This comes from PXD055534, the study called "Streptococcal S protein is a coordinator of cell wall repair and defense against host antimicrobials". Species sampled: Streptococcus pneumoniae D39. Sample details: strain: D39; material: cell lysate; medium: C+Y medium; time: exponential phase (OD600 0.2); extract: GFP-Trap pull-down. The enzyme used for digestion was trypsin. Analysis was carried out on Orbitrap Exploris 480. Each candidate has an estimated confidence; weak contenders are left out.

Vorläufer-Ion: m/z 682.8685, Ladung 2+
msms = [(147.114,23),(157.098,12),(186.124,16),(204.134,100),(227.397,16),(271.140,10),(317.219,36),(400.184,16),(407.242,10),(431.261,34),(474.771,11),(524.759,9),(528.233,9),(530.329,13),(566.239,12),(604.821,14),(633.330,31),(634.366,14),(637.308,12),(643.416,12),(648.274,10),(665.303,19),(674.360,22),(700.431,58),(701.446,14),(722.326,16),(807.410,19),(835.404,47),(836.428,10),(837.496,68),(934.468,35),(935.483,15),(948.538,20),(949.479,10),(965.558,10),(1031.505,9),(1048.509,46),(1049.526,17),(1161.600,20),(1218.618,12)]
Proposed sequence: VGNEQHGLVNLGK, confident
Elemental formula: C58H97N19O19
Calculated mass: 1363.7208 Da
Precursor mass error: +1.2 ppm
Bond coverage: 12 of 12
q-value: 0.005
Specificity: one end was not made by the enzyme
Order not fixed by the main ion series: none
Peak annotations: 147.11 [y1]; 157.10 [b2]; 186.12 [y2-H2O]; 204.13 [y2]; 271.14 [b3]; 317.22 [y3]; 400.18 [b4]; 407.24 [int. HGLV]; 431.26 [y4]; 474.77 [y9-NH3^2]; 524.76 [b10^2]; 528.23 [b5]; 530.33 [y5]; 604.82 [y11^2]; 633.33 [y12^2]; 637.31 [a6]; 643.42 [y6]; 648.27 [b6-NH3]; 665.30 [b6]; 674.36 [p-NH3^2]; 700.43 [y7]; 722.33 [b7]; 807.41 [a8]; 835.40 [b8]; 837.50 [y8]; 934.47 [b9]; 948.54 [y9-NH3]; 965.56 [y9]; 1031.51 [b10-NH3]; 1048.51 [b10]; 1161.60 [b11]; 1218.62 [b12]